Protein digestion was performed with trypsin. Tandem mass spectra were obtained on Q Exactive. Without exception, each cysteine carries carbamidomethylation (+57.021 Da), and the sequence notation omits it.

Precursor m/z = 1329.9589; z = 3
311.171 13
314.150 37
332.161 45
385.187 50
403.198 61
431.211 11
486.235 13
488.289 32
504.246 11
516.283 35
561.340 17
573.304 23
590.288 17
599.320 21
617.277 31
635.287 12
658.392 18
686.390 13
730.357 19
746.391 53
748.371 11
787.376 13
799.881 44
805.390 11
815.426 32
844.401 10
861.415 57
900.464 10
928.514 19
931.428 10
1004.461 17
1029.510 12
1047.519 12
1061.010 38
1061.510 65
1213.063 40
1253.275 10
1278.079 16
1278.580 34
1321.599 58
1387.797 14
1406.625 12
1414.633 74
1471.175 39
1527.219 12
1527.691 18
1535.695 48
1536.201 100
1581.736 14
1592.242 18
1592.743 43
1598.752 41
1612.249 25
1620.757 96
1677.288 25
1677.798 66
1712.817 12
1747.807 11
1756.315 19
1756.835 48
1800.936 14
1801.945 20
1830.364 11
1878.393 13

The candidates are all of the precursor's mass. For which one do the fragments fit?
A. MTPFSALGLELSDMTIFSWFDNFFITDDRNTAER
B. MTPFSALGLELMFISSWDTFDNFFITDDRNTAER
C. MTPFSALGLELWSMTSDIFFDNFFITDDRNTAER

C (MTPFSALGLELWSMTSDIFFDNFFITDDRNTAER).

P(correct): 0.99
Peak labels: y5 at 590.288, y6 at 746.391, y7 at 861.415, y7++ at 431.211, y13 at 1598.752, y13++ at 799.881, y16++ at 1004.461, y17++ at 1061.010, y21++ at 1278.079, y22++ at 1321.599, y23++ at 1414.633, y24++ at 1471.175, y25++ at 1535.695, y26++ at 1592.242, y27++ at 1620.757, y28++ at 1677.288, y29++ at 1712.817, y30++ at 1756.315, y32++ at 1878.393, b6 at 635.287, b7 at 748.371, b8 at 805.390, b10 at 1047.519, b30++ at 1756.835, y7-NH3 at 844.401, y13-NH3 at 1581.736, y27-NH3++ at 1612.249, b6-H2O at 617.277, b7-H2O at 730.357, b8-H2O at 787.376, b9-H2O at 900.464, b10-H2O at 1029.510, b30-H2O++ at 1747.807, internal-PFS-H2O at 314.150, internal-PFS at 332.161, internal-PFSA at 403.198, internal-PFSAL at 516.283, internal-PFSALG at 573.304, y17++ isotope at 1061.510, y21++ isotope at 1278.580, y25++ isotope at 1536.201, y26++ isotope at 1592.743, y28++ isotope at 1677.798